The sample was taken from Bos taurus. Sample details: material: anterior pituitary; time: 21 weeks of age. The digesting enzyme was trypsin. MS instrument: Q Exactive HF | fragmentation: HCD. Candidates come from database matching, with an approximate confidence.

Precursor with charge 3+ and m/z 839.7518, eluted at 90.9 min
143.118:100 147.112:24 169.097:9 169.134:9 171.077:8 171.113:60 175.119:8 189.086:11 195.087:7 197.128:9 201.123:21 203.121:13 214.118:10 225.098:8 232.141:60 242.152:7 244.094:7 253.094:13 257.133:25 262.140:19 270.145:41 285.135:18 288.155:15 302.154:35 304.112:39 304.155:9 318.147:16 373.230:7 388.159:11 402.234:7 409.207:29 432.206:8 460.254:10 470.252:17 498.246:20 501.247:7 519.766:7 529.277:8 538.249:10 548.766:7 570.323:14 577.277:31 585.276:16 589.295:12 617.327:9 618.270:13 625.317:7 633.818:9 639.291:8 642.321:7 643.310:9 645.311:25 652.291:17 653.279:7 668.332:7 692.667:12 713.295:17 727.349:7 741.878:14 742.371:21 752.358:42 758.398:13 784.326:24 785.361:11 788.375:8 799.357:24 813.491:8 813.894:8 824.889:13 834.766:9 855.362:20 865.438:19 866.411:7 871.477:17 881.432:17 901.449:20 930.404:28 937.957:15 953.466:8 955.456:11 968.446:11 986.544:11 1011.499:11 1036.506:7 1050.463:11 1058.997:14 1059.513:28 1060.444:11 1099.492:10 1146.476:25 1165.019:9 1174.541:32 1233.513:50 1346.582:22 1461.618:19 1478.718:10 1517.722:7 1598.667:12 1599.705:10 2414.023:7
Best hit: STVLSLDWHPNSVLLAAGSC(cam)DFK
Certainty: 0.98
Other candidates: n/a
Modified residues: carbamidomethylation on C20 | Calculated monoisotopic mass: 2516.2370 Da | Error: -1.3 ppm | Bonds covered: 11 of 22 | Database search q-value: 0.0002 | Precursor neutral mass: 2516.234 Da | Order not fixed by the main ion series: S1-T2, S5-D7, W8-H9, P10-L14, G18-C20, D21-F22
Labelled peaks:
  147.112 y1
  409.207 y3
  713.295 y6
  784.326 y7
  855.362 y8
  968.446 y9
  1478.718 y14
  901.449 y16^2
  1058.997 y19^2
  189.086 b2
  288.155 b3
  625.317 y12-H2O^2
  171.077 b2-H2O
  270.145 b3-H2O
  470.252 b5-H2O
Further peaks fit a co-eluting peptide: VNFHFILFNNVDGHLYELDGR, 3+, precursor 840.42. Ions: y1 175.119, b2 214.118, y2 232.141, b4 498.246, y5 589.295, b5 645.311, y6 752.358, b6 758.398, y7 865.438, b7 871.477, y9 1059.513, y10 1174.541